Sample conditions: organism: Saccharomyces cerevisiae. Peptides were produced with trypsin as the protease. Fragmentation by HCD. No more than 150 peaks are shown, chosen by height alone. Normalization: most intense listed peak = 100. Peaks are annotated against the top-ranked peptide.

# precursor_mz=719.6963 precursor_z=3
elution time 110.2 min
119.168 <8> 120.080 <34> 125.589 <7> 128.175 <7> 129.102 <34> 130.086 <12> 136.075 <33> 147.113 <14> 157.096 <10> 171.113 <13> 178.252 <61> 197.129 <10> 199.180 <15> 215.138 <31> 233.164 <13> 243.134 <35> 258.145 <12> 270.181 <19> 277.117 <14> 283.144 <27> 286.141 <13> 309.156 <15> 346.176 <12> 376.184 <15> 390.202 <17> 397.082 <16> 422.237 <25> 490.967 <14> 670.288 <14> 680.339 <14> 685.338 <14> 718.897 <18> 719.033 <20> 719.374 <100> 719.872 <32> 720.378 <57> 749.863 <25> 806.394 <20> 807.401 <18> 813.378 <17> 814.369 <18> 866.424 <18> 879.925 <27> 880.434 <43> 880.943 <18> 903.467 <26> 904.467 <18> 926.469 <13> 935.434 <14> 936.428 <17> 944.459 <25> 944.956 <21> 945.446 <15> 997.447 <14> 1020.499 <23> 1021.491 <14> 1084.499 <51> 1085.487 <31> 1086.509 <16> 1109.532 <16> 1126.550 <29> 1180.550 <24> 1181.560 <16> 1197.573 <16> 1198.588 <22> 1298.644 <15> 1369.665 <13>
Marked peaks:
- imm(F), 120.08
- a2, 129.10
- y1-NH3, 130.09
- y1, 147.11
- b2, 157.10
- b3, 270.18
- y6++, 376.18
- int(IEF), 390.20
- y3, 422.24
- y5, 680.34
- y12++, 685.34
- y13++, 749.86
- y14++, 806.39
- y15++, 879.93
- y15++ iso1, 880.43
- y15++ iso2, 880.94
- y16-H2O++, 935.43
- y16++, 944.46
- y16++ iso1, 944.96
- y9-CH4SO, 1020.50
- y9, 1084.50
- y10-NH3, 1180.55
- y10-NH3 iso1, 1181.56
- y10, 1197.57
- y11, 1298.64
- y12, 1369.67
Proposed peptide: GVIEFLEATLGFEAEEM[+15.9949]KK
Probability correct: 99%
Other candidates: none in contention
Mods: oxidation on M17 | Chemical formula: C97H153N21O32S | Monoisotopic mass: 2156.0711 Da | Share of listed intensity explained: 38% | Bonds covered: 13 of 18 | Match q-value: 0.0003 | Stretches of unproven order: G1-V2, G11-E13, M17-K18